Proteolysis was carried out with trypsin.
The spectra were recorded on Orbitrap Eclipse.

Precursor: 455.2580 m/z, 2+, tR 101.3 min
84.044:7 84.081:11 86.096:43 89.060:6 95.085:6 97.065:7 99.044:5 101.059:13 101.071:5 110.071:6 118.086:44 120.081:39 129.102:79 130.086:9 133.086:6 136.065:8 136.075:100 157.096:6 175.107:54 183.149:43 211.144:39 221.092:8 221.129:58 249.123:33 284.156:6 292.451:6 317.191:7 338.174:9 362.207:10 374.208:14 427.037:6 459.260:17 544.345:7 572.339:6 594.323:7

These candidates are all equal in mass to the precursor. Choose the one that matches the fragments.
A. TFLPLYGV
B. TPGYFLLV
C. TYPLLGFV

Pick A, TFLPLYGV. b and y ions matched to peaks: 7 for A, 1 for B and 1 for C.

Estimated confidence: very high
Fragment matches: 86.096: imm(L/I); 118.086: y1; 120.081: imm(F); 136.075: imm(Y); 157.096: y2-18; 175.107: y2; 183.149: internal-LP-28; 211.144: internal-LP; 221.092: internal-YG; 221.129: a2; 249.123: b2; 338.174: y3; 362.207: b3; 374.208: internal-PLY; 459.260: b4; 544.345: a5; 572.339: b5